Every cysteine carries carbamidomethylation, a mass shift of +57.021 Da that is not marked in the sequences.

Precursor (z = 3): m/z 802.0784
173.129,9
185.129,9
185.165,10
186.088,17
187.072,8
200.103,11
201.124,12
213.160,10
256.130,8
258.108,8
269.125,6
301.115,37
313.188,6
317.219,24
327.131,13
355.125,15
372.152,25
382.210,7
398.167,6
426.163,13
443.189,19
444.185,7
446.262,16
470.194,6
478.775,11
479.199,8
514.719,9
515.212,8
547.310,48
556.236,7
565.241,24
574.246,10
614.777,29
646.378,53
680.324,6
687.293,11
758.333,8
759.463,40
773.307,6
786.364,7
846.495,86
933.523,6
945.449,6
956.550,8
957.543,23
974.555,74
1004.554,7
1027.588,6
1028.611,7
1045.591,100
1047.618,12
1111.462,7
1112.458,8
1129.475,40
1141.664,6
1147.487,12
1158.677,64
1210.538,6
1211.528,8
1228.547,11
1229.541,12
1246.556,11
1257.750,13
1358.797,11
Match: ANDAAGDGTTTATVLAQSIVTEGLK
Conf.: confident, 99%
Chemical formula: C100H170N28O40; Monoisotopic mass: 2403.2129 Da; Error: +0.2 ppm; Explained intensity: 76%; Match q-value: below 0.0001; Protein match: Chaperonin GroEL (groEL, Q7MAZ7); Location: 81-105; Organism: Photorhabdus laumondii; Neutral mass: 2403.213 Da
Peaks accounted for:
- 173.129: internal TV-CO
- 185.129: internal LA
- 185.165: internal VL-CO
- 186.088: b2
- 187.072: internal DA
- 200.103: internal AQ
- 201.124: internal TV
- 213.160: internal VL
- 258.108: internal DAA
- 301.115: b3
- 313.188: internal LAQ
- 317.219: y3
- 355.125: b4-NH3
- 372.152: b4
- 426.163: b5-NH3
- 443.189: b5
- 444.185: b5 isotope
- 446.262: y4
- 478.775: y9-H2O++
- 547.310: y5
- 646.378: y6
- 759.463: y7
- 773.307: b9
- 846.495: y8
- 956.550: y9-H2O
- 974.555: y9
- 1027.588: y10-H2O
- 1045.591: y10
- 1129.475: b13-H2O
- 1147.487: b13
- 1158.677: y11
- 1228.547: b14-H2O
- 1229.541: b14-NH3
- 1246.556: b14
- 1257.750: y12
- 1358.797: y13

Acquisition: Species: Photorhabdus laumondii. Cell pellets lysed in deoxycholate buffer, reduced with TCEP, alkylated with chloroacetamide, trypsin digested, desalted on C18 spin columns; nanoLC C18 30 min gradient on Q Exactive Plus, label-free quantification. The protease used was trypsin.